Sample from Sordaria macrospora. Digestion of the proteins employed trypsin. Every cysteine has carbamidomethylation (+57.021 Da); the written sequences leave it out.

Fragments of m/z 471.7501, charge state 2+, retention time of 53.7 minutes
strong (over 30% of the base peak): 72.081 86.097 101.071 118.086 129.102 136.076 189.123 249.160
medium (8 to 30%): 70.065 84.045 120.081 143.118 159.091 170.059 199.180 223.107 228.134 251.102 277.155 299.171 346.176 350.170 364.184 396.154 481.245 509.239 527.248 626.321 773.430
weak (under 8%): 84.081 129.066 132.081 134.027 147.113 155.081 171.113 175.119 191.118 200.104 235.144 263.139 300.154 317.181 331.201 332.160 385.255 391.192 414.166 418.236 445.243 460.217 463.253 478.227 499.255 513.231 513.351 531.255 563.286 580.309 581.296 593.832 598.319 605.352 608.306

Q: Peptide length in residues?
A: Residue count: 8.

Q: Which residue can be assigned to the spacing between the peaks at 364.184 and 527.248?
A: The observed gap, 163.064, agrees with the residue mass of tyrosine (Y), 163.063.

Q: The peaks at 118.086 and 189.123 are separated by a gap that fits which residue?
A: A difference of 71.037 is observed; it matches alanine (A), residue mass 71.037.

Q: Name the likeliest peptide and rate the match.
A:
  LYSYVQAV (99%)

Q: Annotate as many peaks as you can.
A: 72.081 (imm V) | 86.097 (imm L/I) | 118.086 (y1) | 189.123 (y2) | 136.076 (imm Y) | 249.160 (a2) | 101.071 (imm Q) | 84.045 (imm Q-NH3) | 251.102 (internal-YS) | 277.155 (b2) | 346.176 (b3-H2O) | 299.171 (y3-H2O) | 228.134 (internal-VQ) | 509.239 (b4-H2O) | 350.170 (internal-SYV) | 364.184 (b3) | 527.248 (b4) | 223.107 (internal-YS-CO) | 396.154 (internal-YSY-H2O) | 626.321 (b5) | 608.306 (b5-H2O) | 332.160 (internal-SYV-H2O) | 263.139 (internal-YV) | 414.166 (internal-YSY) | 513.231 (internal-YSYV) | 598.319 (a5) | 499.255 (a4) | 200.104 (internal-QA) | 171.113 (y2-H2O) | 235.144 (internal-YV-CO) | 300.154 (y3-NH3) | 317.181 (y3) | 478.227 (internal-SYVQ)

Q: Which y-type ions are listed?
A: y1, y2 and y3.

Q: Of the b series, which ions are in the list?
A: b2, b3, b4 and b5.